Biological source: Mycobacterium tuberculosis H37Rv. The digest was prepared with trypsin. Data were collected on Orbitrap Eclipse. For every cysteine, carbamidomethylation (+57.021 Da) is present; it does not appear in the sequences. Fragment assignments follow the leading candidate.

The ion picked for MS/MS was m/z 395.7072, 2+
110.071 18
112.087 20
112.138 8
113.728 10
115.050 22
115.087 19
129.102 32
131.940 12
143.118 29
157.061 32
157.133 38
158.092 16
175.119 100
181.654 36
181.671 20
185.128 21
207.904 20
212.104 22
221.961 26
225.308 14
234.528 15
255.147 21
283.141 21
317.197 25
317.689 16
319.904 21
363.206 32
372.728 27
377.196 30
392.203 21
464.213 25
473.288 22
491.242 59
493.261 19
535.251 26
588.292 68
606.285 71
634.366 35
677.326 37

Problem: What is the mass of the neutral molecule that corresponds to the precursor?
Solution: 789.400 Da [(m/z − 1.00728) × 2].

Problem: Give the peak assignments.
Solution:
y1 +R: 175.12
y4 +SSD: 464.21
y5 +A: 535.25
y6 +A: 606.29
y7 +A: 677.33
b2 +LA: 185.13
y1-NH3: 158.09
a2: 157.13
imm(R-NH3): 112.09

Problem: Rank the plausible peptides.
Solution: LAAASSDR - almost certain, 99%

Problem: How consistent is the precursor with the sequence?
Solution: The m/z should be 395.7063 in theory, so the error is +2.2 ppm.